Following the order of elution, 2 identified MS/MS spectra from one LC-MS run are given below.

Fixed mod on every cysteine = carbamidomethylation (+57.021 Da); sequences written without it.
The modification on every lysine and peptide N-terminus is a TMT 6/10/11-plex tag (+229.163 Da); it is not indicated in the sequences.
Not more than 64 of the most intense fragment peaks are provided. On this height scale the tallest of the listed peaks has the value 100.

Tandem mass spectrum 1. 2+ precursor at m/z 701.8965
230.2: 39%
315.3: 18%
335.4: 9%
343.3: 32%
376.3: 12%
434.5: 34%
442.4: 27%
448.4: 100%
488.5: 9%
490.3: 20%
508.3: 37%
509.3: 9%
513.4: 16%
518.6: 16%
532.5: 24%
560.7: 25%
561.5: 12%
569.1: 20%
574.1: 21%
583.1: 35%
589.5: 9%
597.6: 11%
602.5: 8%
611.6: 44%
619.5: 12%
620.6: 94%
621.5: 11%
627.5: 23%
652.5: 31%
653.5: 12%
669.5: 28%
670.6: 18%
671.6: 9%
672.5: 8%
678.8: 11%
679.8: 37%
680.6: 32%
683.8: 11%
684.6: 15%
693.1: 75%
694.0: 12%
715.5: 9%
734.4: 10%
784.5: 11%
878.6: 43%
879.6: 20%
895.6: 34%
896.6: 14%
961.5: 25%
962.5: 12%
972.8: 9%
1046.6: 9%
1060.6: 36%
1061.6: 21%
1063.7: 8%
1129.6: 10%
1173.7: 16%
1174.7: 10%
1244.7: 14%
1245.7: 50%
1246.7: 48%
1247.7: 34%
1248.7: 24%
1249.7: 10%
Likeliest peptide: LVARPEPATGY 99%
Intensity explained: 49%; From protein: Fascin (FSCN1, Q16658); Specificity: one end was not made by the enzyme; Order not shown by the fragments: P5-E6, P7-A8
Fragment assignments: 508.3 = y5; 734.4 = y7; 961.5 = y9; 1060.6 = y10; 343.3 = b1; 442.4 = b2; 513.4 = b3; 669.5 = b4; 895.6 = b6; 448.4 = b6++; 1063.7 = b8; 532.5 = b8++; 583.1 = b9++; 611.6 = b10++; 490.3 = y5-H2O; 652.5 = b4-NH3; 878.6 = b6-NH3; 1046.6 = b8-NH3; 315.3 = a1; 693.1 = prec-H2O++; 509.3 = y5 isotope; 653.5 = b4-NH3 isotope; 879.6 = b6-NH3 isotope; 896.6 = b6 isotope; 962.5 = y9 isotope; 1061.6 = y10 isotope

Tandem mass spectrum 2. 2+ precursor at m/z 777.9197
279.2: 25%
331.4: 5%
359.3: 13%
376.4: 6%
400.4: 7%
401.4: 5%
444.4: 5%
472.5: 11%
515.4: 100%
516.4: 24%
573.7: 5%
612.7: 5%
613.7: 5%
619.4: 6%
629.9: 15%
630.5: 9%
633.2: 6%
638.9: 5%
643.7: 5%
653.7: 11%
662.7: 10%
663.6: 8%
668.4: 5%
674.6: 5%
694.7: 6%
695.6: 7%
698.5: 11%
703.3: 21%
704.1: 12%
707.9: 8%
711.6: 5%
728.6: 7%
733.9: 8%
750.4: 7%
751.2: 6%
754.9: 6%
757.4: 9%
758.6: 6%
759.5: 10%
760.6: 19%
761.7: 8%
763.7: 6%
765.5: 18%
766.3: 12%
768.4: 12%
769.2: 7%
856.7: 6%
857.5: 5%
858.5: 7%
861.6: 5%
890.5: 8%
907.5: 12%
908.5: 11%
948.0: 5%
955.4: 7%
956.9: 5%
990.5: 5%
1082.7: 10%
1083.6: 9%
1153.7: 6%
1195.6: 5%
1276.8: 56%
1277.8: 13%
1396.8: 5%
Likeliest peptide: ELQCPQPAARR 85%
Intensity explained: 13%; From protein: Complement C3 (C3, P01024); Specificity: one end was not made by the enzyme; Order not shown by the fragments: Q3-C4, Q6-P7, A9-R11
Fragment assignments: 698.5 = y6; 359.3 = b1; 472.5 = b2; 760.6 = b4; 857.5 = b5; 1082.7 = b7; 1153.7 = b8; 444.4 = a2; 761.7 = b4 isotope

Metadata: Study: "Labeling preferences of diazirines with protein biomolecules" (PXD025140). organism=Homo sapiens. Experimental condition: strain: SK-N-SH; material: cells; extract: streptavidin enrichment of probe-labelled proteins, tryptic peptides; fraction: fraction 3. Proteins were digested with trypsin. The fragmentation method was CID, and the measurements were made on Orbitrap Fusion. Fragments were measured at unit resolution, so match them within 0.5 m/z.